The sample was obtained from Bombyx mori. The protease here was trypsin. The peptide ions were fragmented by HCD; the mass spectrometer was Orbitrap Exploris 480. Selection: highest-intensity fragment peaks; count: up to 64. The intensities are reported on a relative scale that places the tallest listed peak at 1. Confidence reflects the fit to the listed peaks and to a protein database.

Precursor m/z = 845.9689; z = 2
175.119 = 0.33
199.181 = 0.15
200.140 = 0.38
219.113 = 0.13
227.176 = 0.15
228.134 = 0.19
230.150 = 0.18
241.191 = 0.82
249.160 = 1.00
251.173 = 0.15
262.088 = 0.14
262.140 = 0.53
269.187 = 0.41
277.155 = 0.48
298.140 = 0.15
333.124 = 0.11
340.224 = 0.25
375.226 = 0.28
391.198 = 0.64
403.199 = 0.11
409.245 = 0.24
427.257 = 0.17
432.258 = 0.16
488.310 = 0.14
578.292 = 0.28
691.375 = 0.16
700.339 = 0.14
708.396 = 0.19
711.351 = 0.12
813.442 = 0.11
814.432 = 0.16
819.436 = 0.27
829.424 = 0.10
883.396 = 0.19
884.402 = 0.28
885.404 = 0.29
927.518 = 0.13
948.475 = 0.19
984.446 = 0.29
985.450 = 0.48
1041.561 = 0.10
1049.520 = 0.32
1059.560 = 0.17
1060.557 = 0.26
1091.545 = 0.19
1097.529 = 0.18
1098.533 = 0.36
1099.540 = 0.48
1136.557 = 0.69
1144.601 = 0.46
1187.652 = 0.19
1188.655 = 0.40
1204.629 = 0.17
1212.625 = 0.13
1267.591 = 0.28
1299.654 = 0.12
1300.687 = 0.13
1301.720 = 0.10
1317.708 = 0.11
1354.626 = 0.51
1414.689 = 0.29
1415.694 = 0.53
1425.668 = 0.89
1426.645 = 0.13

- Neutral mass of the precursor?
  The expression (m/z − 1.00728) × 2 evaluates to 1689.923 Da.

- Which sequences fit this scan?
  YINIKEDDVLLIDK
Assignment confidence: very high

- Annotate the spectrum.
  262.140 (y2), 375.226 (y3), 488.310 (y4), 1059.560 (y9), 1187.652 (y10), 277.155 (b2), 391.198 (b3), 249.160 (a2)

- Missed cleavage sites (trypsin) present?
  1 in total, after K5.